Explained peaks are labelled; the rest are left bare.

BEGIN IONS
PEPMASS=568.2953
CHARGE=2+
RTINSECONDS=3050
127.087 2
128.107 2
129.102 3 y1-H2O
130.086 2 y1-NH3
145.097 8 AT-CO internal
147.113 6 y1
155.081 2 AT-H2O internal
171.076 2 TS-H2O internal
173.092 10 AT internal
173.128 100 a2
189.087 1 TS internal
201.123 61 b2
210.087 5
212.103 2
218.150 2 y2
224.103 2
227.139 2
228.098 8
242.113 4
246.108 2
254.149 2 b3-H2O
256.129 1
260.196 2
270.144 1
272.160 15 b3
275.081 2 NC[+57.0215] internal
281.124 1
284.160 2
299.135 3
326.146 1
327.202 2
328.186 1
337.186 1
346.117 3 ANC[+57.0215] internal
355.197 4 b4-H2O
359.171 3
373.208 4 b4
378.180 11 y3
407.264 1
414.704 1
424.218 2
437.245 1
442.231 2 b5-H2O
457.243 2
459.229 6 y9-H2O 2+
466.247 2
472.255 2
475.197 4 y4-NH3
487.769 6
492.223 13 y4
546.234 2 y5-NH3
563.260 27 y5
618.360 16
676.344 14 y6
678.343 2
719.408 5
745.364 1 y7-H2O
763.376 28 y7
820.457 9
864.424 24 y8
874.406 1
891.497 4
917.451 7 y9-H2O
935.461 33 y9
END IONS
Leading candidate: SLATSLANC[+57.0215]AK
Confidence in the match: 99%
PTMs: carbamidomethylation on C9; Formula: C46H82N14O17S; Mass error: +5.0 ppm; Explained intensity: 80%; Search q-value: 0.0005; From protein: 60s ribosomal protein l12 (A0A0F7SSN8); Measured neutral mass: 1134.576 Da; Residues the ladder does not order: S1-L2

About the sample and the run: The specimen is from Phaffia rhodozyma. The sample: strain: CBS 6938; material: cells; time: 12 h culture; extract: K-ε-GG ubiquitin remnant peptide enrichment. Proteins were proteolysed with trypsin. Recorded with HCD fragmentation (instrument: Q Exactive HF-X).